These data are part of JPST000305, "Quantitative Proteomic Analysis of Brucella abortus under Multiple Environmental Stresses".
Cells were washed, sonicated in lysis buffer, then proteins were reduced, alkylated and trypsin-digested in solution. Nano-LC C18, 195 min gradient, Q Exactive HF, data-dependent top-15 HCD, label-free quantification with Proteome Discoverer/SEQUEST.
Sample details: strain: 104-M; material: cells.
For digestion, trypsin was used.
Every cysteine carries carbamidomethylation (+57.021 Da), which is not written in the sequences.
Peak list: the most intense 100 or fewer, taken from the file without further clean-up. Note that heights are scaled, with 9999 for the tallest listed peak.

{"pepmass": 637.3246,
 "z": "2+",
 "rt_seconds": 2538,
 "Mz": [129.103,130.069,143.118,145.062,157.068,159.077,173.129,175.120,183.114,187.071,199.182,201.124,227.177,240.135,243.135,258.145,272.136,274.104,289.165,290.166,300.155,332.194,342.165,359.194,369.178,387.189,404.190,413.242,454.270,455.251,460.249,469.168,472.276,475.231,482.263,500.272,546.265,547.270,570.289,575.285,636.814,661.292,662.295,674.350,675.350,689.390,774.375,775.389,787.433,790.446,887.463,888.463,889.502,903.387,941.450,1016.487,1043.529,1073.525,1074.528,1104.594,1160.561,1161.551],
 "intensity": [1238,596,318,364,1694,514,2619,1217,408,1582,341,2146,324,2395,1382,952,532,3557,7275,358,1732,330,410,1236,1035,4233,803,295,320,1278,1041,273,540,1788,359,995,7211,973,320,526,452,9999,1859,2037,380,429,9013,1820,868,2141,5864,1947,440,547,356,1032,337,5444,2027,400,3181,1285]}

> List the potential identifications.
LSGELLDAAN[Deamidated]NR (confidence 98%)

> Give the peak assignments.
145.062	int SG
159.077	int GE-CO
173.129	a(2)+
175.120	y(1)+
183.114	b(2)-H2O+
187.071	int GE
199.182	int LL-CO
201.124	b(2)+
227.177	int LL
240.135	b(3)-H2O+
243.135	int EL
258.145	b(3)+
272.136	y(2)-NH3+
274.104	int SGE
289.165	y(2)+
290.166	y(2)+ 13C
300.155	int GEL
359.194	a(4)+
369.178	b(4)-H2O+
387.189	b(4)+
404.190	y(3)+
413.242	int GELL
472.276	a(5)+
475.231	y(4)+
482.263	b(5)-H2O+
500.272	b(5)+
546.265	y(5)+
547.270	y(5)+ 13C
661.292	y(6)+
662.295	y(6)+ 13C
774.375	y(7)+
887.463	y(8)+
888.463	y(8)+ 13C
1073.525	y(10)+
1074.528	y(10)+ 13C
1160.561	y(11)+